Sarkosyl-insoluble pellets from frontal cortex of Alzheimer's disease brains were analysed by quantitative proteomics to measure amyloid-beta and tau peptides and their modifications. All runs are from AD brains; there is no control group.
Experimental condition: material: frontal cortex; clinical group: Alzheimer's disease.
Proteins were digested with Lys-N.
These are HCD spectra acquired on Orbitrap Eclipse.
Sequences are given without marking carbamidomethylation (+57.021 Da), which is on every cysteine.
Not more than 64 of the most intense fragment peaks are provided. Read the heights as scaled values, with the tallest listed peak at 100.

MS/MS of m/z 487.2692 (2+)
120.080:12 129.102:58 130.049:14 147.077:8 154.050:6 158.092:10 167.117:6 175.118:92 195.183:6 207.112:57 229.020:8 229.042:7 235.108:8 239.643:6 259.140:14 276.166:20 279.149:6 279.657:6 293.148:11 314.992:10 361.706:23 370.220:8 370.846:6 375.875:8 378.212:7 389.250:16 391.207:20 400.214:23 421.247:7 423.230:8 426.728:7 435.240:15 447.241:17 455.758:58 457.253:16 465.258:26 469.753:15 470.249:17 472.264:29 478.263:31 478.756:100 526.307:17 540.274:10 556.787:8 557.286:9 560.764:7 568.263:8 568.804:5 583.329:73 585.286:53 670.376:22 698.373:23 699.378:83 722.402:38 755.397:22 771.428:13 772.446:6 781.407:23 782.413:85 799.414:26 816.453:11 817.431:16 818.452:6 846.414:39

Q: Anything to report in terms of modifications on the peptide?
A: No reportable modification.

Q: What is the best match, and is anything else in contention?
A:
1. SFRGHITR, probability 99%

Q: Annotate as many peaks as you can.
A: 175.118 = y1 +R, 276.166 = y2 +T, 389.250 = y3 +I, 526.307 = y4 +H, 583.329 = y5 +G, 370.220 = y6(2+) +R, 235.108 = b2 +SF, 391.207 = b3 +R, 585.286 = b5 +GH, 293.148 = b5(2+), 698.373 = b6 +I, 799.414 = b7 +T, 400.214 = b7(2+), 158.092 = y1-NH3, 259.140 = y2-NH3, 722.402 = y6-NH3, 361.706 = y6-NH3(2+), 435.240 = y7-NH3(2+), 568.263 = b5-NH3, 781.407 = b7-H2O, 207.112 = a2, 670.376 = a6, 771.428 = a7, 478.263 = precursor-H2O(2+), 478.756 = precursor-NH3(2+), 120.080 = imm(F)

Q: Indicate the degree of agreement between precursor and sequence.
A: m/z calculated: 487.2700. Resulting error: -1.5 ppm.

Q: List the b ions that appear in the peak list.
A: b2, b3, b5, b6 and b7.

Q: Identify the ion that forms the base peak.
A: m/z 478.756 represents precursor-NH3(2+), namely the whole peptide after loss of ammonia.

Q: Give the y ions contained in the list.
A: y1, y2, y3, y4, y5 and y6.